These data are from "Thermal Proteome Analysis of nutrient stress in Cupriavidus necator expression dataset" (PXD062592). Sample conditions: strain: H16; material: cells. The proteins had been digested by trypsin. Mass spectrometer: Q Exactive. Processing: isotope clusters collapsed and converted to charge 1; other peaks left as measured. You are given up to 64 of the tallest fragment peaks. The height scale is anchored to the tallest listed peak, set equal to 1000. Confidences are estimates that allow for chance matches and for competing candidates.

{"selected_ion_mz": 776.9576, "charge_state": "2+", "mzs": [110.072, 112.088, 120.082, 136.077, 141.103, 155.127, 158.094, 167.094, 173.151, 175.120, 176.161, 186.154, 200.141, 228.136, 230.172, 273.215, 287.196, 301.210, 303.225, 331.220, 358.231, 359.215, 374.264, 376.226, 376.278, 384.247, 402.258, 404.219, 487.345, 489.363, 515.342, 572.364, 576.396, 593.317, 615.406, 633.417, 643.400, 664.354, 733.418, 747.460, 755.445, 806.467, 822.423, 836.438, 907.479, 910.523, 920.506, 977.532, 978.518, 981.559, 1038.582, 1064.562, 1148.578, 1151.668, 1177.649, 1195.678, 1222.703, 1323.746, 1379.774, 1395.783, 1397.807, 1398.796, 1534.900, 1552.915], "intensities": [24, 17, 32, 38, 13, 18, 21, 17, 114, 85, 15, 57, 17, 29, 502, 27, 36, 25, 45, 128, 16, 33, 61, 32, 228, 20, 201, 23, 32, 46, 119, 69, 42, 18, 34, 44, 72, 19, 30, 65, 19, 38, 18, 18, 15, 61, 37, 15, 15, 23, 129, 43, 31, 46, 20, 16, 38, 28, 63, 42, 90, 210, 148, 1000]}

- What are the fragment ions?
  376.28 = y(1) | 489.36 = y(2) | 576.40 = y(3) | 633.42 = y(4) | 747.46 = y(5) | 910.52 = y(6) | 981.56 = y(7) | 1038.58 = y(8) | 1151.67 = y(9) | 1222.70 = y(10) | 331.22 = b(1) | 402.26 = b(2) | 515.34 = b(3) | 572.36 = b(4) | 643.40 = b(5) | 806.47 = b(6) | 920.51 = b(7) | 977.53 = b(8) | 1064.56 = b(9) | 1177.65 = b(10) | 615.41 = y(4)-H2O | 384.25 = b(2)-H2O | 303.23 = a(1) | 374.26 = a(2) | 487.35 = a(3) | 1552.92 = precursor | 136.08 = immonium Y | 230.17 = tag ion

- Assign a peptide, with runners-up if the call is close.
  [TMT6plex]-TAIGAYNGSLK[TMT6plex], secure, 99%

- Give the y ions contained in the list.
  y1, y2, y3, y4, y5, y6, y7, y8, y9 and y10.

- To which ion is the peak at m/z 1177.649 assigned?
  m/z 1177.649, ion b(10), the first 10 residues (TAIGAYNGSL), charge 1+.

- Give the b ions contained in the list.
  b1, b2, b3, b4, b5, b6, b7, b8, b9 and b10.